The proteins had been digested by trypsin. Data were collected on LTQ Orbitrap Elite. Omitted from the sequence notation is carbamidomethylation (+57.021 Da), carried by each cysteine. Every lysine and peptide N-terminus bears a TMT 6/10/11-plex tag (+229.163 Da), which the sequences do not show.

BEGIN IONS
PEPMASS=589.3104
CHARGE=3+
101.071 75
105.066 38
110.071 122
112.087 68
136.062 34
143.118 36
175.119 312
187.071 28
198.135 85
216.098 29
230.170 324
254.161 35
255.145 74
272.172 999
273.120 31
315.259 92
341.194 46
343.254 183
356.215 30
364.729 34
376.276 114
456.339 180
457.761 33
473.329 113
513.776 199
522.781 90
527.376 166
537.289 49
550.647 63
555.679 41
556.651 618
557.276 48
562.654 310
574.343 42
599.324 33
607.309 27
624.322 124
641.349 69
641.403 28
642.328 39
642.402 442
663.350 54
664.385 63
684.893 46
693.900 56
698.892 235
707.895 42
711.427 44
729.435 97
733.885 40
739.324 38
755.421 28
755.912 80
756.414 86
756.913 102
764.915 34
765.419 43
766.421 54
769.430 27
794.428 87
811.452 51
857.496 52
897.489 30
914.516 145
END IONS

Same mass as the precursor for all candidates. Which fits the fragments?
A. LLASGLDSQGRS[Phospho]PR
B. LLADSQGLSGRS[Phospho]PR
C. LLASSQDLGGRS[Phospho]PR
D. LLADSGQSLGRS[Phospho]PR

Option B.

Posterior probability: 99%
Fragment ions: {"101.071": "imm(Q)", "112.087": "imm(R-NH3)", "175.119": "y1+", "187.071": "AD internal", "216.098": "SQ internal", "230.170": "intact tag", "254.161": "y2-H2O+", "255.145": "y2-NH3+", "272.172": "y2+", "273.120": "SQG internal", "315.259": "a1+", "341.194": "y3-H3PO4+", "343.254": "b1+", "456.339": "b2+", "513.776": "y10-H3PO4++", "527.376": "b3+", "556.651": "parent-H3PO4+++", "641.349": "y6-H3PO4+", "642.402": "b4+", "663.350": "y13-H3PO4++", "664.385": "b11++", "698.892": "b12-H3PO4++", "711.427": "b5-H2O+", "729.435": "b5+", "739.324": "y6+", "811.452": "y8-H3PO4+", "857.496": "b6+", "897.489": "b7-NH3+", "914.516": "b7+"}